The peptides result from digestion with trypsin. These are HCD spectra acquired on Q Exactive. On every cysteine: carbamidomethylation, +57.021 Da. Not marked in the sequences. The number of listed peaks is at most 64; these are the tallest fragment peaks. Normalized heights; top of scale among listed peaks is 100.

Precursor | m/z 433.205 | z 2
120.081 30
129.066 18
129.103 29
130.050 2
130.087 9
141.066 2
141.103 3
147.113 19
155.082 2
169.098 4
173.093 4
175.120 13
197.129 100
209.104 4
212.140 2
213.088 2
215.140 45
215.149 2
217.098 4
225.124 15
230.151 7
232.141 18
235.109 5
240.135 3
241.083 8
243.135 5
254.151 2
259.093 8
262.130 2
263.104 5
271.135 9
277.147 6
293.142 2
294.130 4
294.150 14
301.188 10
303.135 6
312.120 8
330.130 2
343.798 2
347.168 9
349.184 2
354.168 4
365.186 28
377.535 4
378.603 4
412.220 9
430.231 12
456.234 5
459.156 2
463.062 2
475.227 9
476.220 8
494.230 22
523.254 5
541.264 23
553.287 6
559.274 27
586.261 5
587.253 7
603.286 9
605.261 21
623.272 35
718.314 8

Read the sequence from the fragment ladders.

The uncharged mass of the precursor at m/z 433.205 (2+) is 864.395 Da.

y ions, from the C-terminus, starting at water plus a proton (19.018):
y1 147.113: +128.095 = K
y2 294.150: +147.037 = M(+15.99)
y3 365.186: +71.036 = A
y4 494.230: +129.044 = E
y5 623.272: +129.042 = E
Last y ion to MH+: 242.13 = a gap that fits E + L/I, or K + N (order open)

So far the sequence reads <242.13>EEAM(ox)K, with masses in place of the unread parts.

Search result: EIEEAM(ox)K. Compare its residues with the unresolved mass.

- EI: calculated 242.127, observed 242.13
The whole peptide comes to 864.390 Da, against 864.395 measured.

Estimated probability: 99%
Annotated peaks: [(129.103, "y1-H2O+"), (130.087, "y1-NH3+"), (147.113, "y1+"), (215.140, "a2+"), (225.124, "b2-H2O+"), (230.151, "y2-CH4SO+"), (243.135, "b2+"), (294.150, "y2+"), (301.188, "y3-CH4SO+"), (303.135, "y5-H2O++"), (312.120, "EEA-H2O internal"), (330.130, "EEA internal"), (354.168, "b3-H2O+"), (365.186, "y3+"), (430.231, "y4-CH4SO+"), (476.220, "y4-H2O+"), (494.230, "y4+"), (559.274, "y5-CH4SO+"), (605.261, "y5-H2O+"), (623.272, "y5+")]